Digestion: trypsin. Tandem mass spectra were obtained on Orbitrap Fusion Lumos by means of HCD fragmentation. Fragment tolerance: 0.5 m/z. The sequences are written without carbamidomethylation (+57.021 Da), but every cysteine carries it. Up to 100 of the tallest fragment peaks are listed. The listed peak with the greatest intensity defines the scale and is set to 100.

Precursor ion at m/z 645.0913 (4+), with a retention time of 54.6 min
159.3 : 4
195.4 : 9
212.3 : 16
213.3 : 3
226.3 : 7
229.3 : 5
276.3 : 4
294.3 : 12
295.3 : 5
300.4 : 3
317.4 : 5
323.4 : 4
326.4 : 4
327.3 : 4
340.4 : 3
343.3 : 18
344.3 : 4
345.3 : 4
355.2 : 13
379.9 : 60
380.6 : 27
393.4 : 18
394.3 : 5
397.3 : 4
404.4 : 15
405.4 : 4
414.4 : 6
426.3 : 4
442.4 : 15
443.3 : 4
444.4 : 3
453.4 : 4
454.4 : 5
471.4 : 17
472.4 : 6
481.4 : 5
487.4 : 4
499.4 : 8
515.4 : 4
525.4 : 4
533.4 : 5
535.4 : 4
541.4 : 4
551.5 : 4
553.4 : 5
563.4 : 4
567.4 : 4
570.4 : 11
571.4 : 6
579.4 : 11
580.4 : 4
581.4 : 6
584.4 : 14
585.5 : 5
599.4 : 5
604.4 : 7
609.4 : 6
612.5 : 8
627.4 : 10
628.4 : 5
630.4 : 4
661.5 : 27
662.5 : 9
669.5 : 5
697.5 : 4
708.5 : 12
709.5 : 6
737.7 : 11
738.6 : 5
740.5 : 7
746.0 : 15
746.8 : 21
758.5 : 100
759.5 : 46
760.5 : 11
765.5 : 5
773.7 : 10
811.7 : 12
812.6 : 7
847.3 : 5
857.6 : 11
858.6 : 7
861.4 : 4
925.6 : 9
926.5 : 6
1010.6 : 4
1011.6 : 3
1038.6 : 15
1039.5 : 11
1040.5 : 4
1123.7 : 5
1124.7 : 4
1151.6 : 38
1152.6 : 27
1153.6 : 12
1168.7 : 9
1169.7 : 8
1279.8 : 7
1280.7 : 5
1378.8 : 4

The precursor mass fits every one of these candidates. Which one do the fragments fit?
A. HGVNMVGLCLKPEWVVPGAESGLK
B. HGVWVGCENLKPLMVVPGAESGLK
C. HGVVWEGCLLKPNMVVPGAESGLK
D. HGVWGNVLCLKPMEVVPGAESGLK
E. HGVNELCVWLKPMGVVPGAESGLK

C; HGVVWEGCLLKPNMVVPGAESGLK. Matched b and y ion counts: 17 for A, 21 for B, 25 for C, 18 for D and 15 for E.

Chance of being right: 99%
What each peak is:
ion	m/z
y8	758.5
y8 2+	379.9
y8 M+1	759.5
b10	1151.6
b10 M+1	1152.6
y7	661.5
b4	393.4
b9	1038.6
b13 2+	746.0
y4	404.4
b3	294.3
b6	708.5
b14 2+	811.7
b5	579.4
b9 M+1	1039.5
y9	857.6
b22 3+	773.7
y7 M+1	662.5
b8	925.6
b11	1279.8
y6	604.4
y8-H2O	740.5
y9 M+1	858.6
b6 M+1	709.5
b8 M+1	926.5
y5	533.4
b4 M+1	394.3
b7	765.5
y3	317.4
b5 M+1	580.4
a9	1010.6
y5-H2O	515.4
b3-H2O	276.3
y4 M+1	405.4